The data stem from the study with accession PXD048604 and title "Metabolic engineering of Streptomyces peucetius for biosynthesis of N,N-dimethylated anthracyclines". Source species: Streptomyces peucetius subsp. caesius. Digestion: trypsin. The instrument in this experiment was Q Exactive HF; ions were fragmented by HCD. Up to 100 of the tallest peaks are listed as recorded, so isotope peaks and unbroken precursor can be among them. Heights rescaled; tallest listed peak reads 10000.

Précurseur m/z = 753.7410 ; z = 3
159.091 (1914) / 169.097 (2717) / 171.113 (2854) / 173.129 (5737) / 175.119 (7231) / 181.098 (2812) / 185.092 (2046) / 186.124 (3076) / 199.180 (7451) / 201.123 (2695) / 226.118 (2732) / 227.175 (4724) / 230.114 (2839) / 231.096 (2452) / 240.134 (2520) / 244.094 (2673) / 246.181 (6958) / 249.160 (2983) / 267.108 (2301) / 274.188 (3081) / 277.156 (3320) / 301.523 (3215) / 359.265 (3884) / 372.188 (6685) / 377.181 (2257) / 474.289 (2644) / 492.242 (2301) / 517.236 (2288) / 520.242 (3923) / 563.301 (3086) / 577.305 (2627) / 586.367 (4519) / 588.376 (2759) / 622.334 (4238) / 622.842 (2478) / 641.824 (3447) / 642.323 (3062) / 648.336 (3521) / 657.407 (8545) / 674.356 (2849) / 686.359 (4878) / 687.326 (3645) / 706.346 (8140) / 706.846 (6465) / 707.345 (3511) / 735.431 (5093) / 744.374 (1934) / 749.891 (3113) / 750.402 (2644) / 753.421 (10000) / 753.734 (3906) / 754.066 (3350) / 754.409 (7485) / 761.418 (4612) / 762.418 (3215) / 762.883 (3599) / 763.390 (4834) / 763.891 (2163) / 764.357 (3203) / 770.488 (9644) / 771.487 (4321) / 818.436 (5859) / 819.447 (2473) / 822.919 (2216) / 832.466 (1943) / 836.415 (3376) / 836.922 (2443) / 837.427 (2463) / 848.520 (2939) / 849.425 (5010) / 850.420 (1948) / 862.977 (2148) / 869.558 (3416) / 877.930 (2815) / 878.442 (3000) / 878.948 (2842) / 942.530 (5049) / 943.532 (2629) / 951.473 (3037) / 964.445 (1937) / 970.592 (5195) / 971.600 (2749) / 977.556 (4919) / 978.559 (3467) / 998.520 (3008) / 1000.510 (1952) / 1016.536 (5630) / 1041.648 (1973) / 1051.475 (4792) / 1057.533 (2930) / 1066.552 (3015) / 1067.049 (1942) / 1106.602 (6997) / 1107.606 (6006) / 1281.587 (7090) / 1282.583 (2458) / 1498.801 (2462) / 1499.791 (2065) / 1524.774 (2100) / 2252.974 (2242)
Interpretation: KGADYLLGPTHEEIFTQLVK, almost certain
Molecular formula: C104H163N25O31
Calculated mass: 2258.1947 Da
Precursor mass error: +2.9 ppm
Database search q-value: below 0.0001
Species: Streptomyces peucetius
Stretches of unproven order: K1-G2, A3-D4, P9-T10, T16-Q17, V19-K20
Labelled peaks:
169.10 b2-NH3
186.12 b2
240.13 b3-NH3
244.09 internal-GAD
246.18 y2
359.27 y3
372.19 b4
377.18 internal-FTQ
517.24 b5-H2O
577.31 b11²⁺
588.38 y5
622.33 y10²⁺
641.82 b12²⁺
642.32 b12²⁺ isotope
648.34 b6
706.35 b13²⁺
706.85 b13²⁺ isotope
707.35 b13²⁺ 2nd isotope
735.43 y6
749.89 y13²⁺
753.73 parent³⁺
754.07 parent³⁺ isotope
761.42 b7
762.42 b7 isotope
762.88 b14²⁺
763.39 b14²⁺ isotope
763.89 b14²⁺ 2nd isotope
818.44 b8
819.45 b8 isotope
836.42 b15²⁺
836.92 b15²⁺ isotope
837.43 b15²⁺ 2nd isotope
848.52 y7
862.98 y15²⁺
877.93 b16-H2O²⁺
878.44 b16-NH3²⁺
878.95 b16-NH3²⁺ isotope
977.56 y8
978.56 y8 isotope
998.52 b10-H2O
1016.54 b10
1057.53 y19-NH3²⁺
1106.60 y9
1107.61 y9 isotope
1498.80 y13
1499.79 y13 isotope
1524.77 b14